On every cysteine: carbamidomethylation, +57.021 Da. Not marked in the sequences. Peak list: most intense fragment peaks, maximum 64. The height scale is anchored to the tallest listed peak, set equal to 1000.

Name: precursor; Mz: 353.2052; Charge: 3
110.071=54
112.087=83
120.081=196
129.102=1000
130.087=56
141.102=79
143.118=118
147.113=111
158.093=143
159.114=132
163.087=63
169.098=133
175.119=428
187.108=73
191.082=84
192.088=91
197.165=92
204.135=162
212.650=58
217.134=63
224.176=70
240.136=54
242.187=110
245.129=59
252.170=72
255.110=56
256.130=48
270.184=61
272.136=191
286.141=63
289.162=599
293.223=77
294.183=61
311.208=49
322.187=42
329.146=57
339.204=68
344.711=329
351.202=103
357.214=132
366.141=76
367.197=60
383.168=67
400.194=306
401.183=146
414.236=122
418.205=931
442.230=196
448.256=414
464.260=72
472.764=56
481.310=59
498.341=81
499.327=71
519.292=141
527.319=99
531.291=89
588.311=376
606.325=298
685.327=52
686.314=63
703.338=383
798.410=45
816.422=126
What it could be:
* IKLN(+0.98)GLENR, probability 0.99
PTMs: deamidation on N4 | Error: +1.0 ppm | Intensity explained: 48% | Cleavages seen: 8 of 8 | Species: Homo sapiens | Measured neutral mass: 1056.594 Da | Order not shown by the fragments: none
Peak annotations: y1 (175.119); y2 (289.162); y3 (418.205); y4 (531.291); y5 (588.311); y6 (703.338); y7 (816.422); y8^2+ (472.764); b2 (242.187); b5 (527.319); y1-17 (158.093); y2-17 (272.136); y3-18 (400.194); y3-17 (401.183); y6-18 (685.327); y6-17 (686.314); y7-18 (798.410); b2-18 (224.176); a5 (499.327); int LN(+0.98)G (286.141); int KLN(+0.98) (357.214); int KLN(+0.98)G (414.236); R-17 immonium (112.087)

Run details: Sample source (organism): Homo sapiens. The study asks how the expression level of the dominant keratin 14 R125P mutation, which causes epidermolysis bullosa simplex, reshapes the adhesome and matrisome. Integrin adhesion complexes were isolated from isogenic human keratinocyte lines expressing defined ratios of wild-type and mutant K14 and quantified by label-free spectral-count proteomics. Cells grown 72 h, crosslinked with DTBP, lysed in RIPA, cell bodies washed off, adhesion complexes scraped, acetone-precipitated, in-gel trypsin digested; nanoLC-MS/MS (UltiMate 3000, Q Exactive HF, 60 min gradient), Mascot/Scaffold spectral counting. Experimental condition: material: integrin adhesion complexes from keratinocytes; time: 72 h culture; extract: DTBP-crosslinked integrin adhesion complex isolation, in-gel trypsin digestion. Proteins were cut into peptides with trypsin. Analysis was carried out on Q Exactive HF.